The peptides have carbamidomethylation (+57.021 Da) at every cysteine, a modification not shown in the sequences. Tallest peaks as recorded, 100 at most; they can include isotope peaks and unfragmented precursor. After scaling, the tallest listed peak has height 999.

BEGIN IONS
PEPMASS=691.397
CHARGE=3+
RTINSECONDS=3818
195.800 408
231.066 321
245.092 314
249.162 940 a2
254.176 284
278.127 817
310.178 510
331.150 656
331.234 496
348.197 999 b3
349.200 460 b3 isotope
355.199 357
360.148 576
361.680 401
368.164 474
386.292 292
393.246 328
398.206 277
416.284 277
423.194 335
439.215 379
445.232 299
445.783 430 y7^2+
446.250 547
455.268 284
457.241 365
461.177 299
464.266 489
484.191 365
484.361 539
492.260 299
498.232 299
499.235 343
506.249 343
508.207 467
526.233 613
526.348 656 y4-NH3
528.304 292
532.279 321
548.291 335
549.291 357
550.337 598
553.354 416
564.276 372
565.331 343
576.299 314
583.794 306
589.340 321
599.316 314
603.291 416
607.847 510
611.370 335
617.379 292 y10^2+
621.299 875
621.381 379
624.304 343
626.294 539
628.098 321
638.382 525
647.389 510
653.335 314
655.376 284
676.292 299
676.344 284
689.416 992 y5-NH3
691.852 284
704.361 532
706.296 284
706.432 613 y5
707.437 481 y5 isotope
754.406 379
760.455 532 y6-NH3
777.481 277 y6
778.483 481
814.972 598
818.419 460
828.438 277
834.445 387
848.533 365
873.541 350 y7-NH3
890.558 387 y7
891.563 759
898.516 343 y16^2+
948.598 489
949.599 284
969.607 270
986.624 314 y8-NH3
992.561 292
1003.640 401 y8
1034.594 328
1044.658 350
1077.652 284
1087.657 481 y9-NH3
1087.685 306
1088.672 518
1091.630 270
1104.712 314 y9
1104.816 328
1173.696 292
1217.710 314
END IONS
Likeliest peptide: IYAPVGTHETLLAYLVRR - strong, 90%
Elemental formula: C96H154N26O25; Monoisotopic mass: 2071.1578 Da; Matched intensity: 22%; Bond coverage: 8 of 17; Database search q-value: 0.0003; Residues the ladder does not order: I1-Y2, P4-H8, Y14-R18

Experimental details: The proteins were cleaved with trypsin.